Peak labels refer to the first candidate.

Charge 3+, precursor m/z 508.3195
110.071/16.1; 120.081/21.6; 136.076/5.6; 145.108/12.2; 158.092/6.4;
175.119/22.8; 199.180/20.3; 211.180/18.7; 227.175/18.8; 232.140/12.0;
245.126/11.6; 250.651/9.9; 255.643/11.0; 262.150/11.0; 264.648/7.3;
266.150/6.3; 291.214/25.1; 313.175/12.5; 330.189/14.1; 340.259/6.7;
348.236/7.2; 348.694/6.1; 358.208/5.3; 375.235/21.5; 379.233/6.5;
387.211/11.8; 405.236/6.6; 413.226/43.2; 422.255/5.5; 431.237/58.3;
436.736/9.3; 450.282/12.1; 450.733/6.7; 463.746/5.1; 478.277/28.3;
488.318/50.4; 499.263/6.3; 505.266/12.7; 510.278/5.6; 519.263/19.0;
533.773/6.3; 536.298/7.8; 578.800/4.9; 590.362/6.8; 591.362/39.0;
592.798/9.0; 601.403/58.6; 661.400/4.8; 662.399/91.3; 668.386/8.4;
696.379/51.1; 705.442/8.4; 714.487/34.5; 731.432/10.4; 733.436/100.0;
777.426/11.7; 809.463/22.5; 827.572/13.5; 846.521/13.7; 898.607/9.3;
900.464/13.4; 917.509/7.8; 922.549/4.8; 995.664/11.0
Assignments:
175.119	y1
262.150	y2
375.235	y3
488.318	y4
601.403	y5
714.487	y6
827.572	y7
898.607	y8
995.664	y9
330.189	b3
431.237	b4
696.379	b7
809.463	b8
922.549	b9
158.092	y1-17
245.126	y2-17
358.208	y3-17
413.226	b4-18
510.278	b5-18
668.386	a7
266.150	internal PPA
340.259	internal LLL
379.233	internal PPAL
145.108	whole tag
Proposed peptide: [iTRAQ4plex]-GGATPPALLLLLSR
Est. probability: 0.99
Error: +0.1 ppm
Explained intensity: 43%
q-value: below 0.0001
Source protein: Vacuolar protein sorting-associated protein 51 homolog (Vps51, Q3UVL4)
Location: 516-529
Protein's organism: Mus musculus
Neutral mass: 1521.937 Da

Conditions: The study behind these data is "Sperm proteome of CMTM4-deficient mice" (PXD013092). In terms of species, the sample is from Mus musculus. Enzymatic digestion was performed using trypsin. For these measurements the instrument was Q Exactive.